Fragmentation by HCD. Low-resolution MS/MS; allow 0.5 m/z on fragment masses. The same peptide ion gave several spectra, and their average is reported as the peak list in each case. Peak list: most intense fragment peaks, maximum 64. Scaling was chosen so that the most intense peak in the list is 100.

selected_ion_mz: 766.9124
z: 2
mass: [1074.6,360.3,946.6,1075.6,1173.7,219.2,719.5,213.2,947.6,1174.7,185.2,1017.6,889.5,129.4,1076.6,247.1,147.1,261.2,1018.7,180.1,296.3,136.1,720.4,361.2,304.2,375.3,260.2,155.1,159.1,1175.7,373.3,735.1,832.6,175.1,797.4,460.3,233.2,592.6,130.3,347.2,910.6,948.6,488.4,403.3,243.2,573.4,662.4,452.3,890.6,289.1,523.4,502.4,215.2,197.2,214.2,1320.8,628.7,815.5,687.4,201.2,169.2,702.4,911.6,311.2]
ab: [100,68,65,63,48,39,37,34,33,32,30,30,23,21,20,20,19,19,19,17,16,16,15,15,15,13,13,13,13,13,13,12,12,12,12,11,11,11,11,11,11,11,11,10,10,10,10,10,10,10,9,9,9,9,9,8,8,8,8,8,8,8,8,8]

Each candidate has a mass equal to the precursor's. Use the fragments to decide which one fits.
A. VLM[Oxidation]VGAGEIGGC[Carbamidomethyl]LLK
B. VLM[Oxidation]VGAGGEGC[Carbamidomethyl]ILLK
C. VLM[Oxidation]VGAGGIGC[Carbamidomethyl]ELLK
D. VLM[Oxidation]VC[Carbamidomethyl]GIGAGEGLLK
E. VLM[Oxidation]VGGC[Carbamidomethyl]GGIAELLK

C. Matches (b and y ions) = 11 for A, 12 for B, 15 for C, 9 for D and 11 for E.

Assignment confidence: 99%
Identified fragments:
- 147.1: y1 +K
- 260.2: y2 +L
- 373.3: y3 +L
- 502.4: y4 +E
- 662.4: y5 +C[Carbamidomethyl]
- 719.5: y6 +G
- 832.6: y7 +I
- 889.5: y8 +G
- 946.6: y9 +G
- 1017.6: y10 +A
- 1074.6: y11 +G
- 1173.7: y12 +V
- 1320.8: y13 +M[Oxidation]
- 213.2: b2 +VL
- 360.3: b3 +M[Oxidation]
- 243.2: y2-NH3
- 702.4: y6-NH3
- 815.5: y7-NH3
- 185.2: a2
- 488.4: a5
- 361.2: b3 13C
- 720.4: y6 13C
- 890.6: y8 13C
- 947.6: y9 13C
- 1018.7: y10 13C
- 1075.6: y11 13C
- 1174.7: y12 13C